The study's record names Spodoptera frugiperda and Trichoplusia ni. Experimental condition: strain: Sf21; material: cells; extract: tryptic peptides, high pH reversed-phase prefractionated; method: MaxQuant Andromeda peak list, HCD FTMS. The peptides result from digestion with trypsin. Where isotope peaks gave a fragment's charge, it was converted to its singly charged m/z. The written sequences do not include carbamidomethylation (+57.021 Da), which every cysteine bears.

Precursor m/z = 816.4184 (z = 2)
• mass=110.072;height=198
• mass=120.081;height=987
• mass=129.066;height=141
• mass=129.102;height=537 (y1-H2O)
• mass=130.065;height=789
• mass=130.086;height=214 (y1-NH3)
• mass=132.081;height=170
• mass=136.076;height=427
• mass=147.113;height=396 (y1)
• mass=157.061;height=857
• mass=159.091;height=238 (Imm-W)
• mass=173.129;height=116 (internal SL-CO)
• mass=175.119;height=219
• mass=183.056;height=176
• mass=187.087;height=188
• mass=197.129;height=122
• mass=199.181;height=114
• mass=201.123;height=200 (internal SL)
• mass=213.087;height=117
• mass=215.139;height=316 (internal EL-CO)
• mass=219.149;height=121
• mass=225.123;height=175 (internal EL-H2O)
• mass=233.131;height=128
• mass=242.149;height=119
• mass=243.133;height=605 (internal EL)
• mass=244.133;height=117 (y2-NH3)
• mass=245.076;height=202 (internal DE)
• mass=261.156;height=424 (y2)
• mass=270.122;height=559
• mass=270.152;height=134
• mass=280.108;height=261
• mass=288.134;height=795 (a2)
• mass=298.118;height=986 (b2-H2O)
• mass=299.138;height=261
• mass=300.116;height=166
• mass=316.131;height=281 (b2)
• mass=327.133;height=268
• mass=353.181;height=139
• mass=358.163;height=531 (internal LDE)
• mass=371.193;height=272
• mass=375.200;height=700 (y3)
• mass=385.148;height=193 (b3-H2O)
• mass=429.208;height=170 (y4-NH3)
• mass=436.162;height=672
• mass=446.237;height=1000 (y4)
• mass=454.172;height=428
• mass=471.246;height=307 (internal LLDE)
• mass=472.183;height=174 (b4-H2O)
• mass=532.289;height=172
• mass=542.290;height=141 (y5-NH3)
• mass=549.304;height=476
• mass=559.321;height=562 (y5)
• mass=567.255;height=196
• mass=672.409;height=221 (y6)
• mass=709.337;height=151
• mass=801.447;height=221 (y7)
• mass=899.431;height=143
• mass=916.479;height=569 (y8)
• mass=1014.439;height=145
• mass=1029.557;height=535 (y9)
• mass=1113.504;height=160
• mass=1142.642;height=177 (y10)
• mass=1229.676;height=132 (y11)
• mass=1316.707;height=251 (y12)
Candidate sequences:
- EWSSLLDELLANNK [0.99]
Modifications: none | Chemical formula: C72H114N18O25 | Calculated monoisotopic mass: 1630.8203 Da | Explained intensity: 55% | Cleavages seen: 12 of 13